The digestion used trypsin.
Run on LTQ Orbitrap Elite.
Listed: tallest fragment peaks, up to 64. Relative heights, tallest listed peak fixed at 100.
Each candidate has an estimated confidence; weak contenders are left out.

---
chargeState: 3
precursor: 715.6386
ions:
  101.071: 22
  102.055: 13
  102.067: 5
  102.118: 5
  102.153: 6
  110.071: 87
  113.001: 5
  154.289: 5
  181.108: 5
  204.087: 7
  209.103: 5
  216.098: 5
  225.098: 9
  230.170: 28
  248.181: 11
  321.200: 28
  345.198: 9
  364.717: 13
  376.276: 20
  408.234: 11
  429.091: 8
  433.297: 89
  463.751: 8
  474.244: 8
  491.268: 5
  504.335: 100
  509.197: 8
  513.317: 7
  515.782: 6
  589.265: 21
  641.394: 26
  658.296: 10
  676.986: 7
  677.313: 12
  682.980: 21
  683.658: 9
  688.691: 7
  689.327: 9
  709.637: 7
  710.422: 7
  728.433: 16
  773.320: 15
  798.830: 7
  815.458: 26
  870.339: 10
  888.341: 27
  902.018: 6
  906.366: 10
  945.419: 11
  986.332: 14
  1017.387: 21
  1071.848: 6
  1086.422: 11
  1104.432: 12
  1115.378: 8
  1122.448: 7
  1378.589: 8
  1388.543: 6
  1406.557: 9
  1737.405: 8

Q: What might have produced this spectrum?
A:
1. [TMT6plex]-DEDS[Phospho]DDESQSSHAGK[TMT6plex] (0.99)

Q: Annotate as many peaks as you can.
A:
m/z 504.335: y3
m/z 433.297: y2
m/z 110.071: H immonium
m/z 321.200: y4^2
m/z 230.170: tag ion
m/z 888.341: b6-98
m/z 641.394: y4
m/z 815.458: y6
m/z 101.071: Q immonium
m/z 589.265: b3
m/z 1017.387: b7-98
m/z 682.980: p-98^3
m/z 376.276: y1
m/z 728.433: y5
m/z 773.320: b5-98
m/z 986.332: b6
m/z 102.055: E immonium
m/z 364.717: y5^2
m/z 1104.432: b8-98
m/z 408.234: y6^2
m/z 658.296: b4-98
m/z 225.098: SH internal
m/z 1406.557: b11-98
m/z 345.198: b1
m/z 474.244: b2
m/z 463.751: y7-17^2
m/z 1115.378: b7
m/z 709.637: p-18^3
m/z 710.422: y5-18
m/z 515.782: y8^2
m/z 216.098: SQ internal
m/z 181.108: HA-28 internal
m/z 209.103: HA internal

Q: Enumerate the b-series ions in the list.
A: b1, b2, b3, b6 and b7.

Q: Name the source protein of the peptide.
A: E3 UFM1-protein ligase 1 (Ufl1, B2GV24), residues 455 to 469; number of other genes with the same peptide: 1.

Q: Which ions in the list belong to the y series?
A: y1, y2, y3, y4, y5, y6 and y8.